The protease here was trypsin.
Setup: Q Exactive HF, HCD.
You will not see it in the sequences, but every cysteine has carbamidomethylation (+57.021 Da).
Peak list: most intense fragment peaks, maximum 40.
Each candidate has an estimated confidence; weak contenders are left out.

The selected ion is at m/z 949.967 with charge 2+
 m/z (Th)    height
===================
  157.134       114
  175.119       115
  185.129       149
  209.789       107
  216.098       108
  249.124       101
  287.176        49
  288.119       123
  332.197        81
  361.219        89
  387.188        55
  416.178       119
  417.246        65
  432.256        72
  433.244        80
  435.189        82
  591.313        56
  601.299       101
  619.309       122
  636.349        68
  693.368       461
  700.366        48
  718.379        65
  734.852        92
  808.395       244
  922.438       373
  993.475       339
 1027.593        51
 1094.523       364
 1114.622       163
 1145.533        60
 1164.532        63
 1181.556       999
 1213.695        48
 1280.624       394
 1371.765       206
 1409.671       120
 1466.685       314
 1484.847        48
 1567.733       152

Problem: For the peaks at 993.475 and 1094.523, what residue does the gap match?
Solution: It works out to 101.048, which fits threonine (T) (residue mass 101.048).

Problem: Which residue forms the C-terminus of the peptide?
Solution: Residue: arginine (R).

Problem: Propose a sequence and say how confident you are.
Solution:
1. ALFTGEVSTANN(deam)GGFASVR [0.99]

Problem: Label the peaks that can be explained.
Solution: 157.134 [a2], 175.119 [y1], 185.129 [b2], 249.124 [int(FT)], 288.119 [int(TGE)], 332.197 [b3], 361.219 [y3], 387.188 [int(TGEV)], 432.256 [y4], 433.244 [b4], 435.189 [int(FTGE)], 591.313 [a6], 601.299 [b6-H2O], 619.309 [b6], 636.349 [y6], 693.368 [y7], 700.366 [b7-H2O], 718.379 [b7], 808.395 [y8], 922.438 [y9], 993.475 [y10], 1094.523 [y11], 1164.532 [y12-NH3], 1181.556 [y12], 1280.624 [y13], 1409.671 [y14], 1466.685 [y15], 1567.733 [y16]

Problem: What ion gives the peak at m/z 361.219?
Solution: The ion at m/z 361.219 is y3, corresponding to the last 3 residues (SVR), charge 1+.

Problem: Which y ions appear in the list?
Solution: y1, y3, y4, y6, y7, y8, y9, y10, y11, y12, y13, y14, y15 and y16.

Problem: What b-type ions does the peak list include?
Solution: b2, b3, b4, b6 and b7.